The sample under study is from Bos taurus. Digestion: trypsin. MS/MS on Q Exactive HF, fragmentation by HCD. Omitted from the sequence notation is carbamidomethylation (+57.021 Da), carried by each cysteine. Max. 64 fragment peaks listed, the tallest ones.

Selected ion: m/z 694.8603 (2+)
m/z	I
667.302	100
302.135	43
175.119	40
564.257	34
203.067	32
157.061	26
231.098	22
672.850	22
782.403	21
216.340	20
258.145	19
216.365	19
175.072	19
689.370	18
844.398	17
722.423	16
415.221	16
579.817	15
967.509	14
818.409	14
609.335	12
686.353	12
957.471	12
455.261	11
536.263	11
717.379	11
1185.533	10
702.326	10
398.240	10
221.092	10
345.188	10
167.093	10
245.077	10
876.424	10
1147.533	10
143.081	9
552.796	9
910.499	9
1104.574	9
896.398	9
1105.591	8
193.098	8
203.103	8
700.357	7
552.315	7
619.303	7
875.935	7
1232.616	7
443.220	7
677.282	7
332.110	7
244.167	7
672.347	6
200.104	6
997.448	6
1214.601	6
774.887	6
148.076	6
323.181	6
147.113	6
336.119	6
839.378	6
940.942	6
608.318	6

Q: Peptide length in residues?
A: 12 residues in total.

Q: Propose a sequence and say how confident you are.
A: TEALLGDEQTRR
Confidence in the match: 0.99

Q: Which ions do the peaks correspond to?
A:
  175.12 y1+
  203.10 a2+
  231.10 b2+
  302.14 b3+
  415.22 b4+
  579.82 y10++
  672.35 y5-NH3+
  686.35 precursor-NH3++
  689.37 y5+
  700.36 b7+
  844.40 y7-NH3+
  1214.60 b11+
Likely also present: SDEDSDGDRPQASPGLGPGPK [z=3] - y1+ 147.11, b2+ 203.07, y2+ 244.17, b3+ 332.11, y4+ 398.24, y5+ 455.26, y8+ 722.42